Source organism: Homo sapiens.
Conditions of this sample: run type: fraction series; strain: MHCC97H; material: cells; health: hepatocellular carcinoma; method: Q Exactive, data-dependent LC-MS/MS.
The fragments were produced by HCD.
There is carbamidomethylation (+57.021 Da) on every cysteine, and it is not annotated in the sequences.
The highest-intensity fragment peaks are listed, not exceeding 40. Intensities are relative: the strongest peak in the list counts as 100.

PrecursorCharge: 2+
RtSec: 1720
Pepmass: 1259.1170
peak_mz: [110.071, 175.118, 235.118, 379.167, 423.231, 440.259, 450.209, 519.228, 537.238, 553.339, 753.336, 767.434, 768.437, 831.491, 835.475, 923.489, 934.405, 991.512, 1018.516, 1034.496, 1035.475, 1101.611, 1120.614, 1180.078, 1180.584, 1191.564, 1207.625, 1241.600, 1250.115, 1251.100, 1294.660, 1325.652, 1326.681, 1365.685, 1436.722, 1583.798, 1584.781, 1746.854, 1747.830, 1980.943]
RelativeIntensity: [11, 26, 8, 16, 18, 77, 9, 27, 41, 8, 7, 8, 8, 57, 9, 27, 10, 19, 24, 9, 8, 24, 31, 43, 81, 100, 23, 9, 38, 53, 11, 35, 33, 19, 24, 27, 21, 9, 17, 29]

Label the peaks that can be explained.
m/z 175.118: y1+ +R
m/z 440.259: y4+ +PPA
m/z 553.339: y5+ +L
m/z 835.475: y8+ +PNA
m/z 1120.614: y11+ +PTS
m/z 1207.625: y12+ +S
m/z 1294.660: y13+ +S
m/z 1365.685: y14+ +A
m/z 1436.722: y15+ +A
m/z 1583.798: y16+ +F
m/z 1746.854: y17+ +Y
m/z 1980.943: y19+ +PH
m/z 1034.496: y20++ +S
m/z 1180.078: y23++ +PGH
m/z 450.209: b5+
m/z 537.238: b6+ +S
m/z 934.405: b9+ +PHY
m/z 423.231: y4-NH3+
m/z 519.228: b6-H2O+
m/z 753.336: b8-H2O+
m/z 1250.115: p-H2O++
m/z 235.118: int(PH)
m/z 379.167: int(SPGH)
m/z 110.071: imm. H
m/z 1180.584: y23++ M+1

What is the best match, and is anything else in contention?
ASPGHSPHYFAASSPTSPNALPPAR
Certainty: firm
Alternative assignments: -

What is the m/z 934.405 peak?
The m/z 934.405 peak is b9+, meaning the first 9 residues (ASPGHSPHY), charge 1+.

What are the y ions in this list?
y1, y4, y5, y8, y11, y12, y13, y14, y15, y16, y17, y19, y20 and y23.

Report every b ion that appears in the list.
b5, b6 and b9.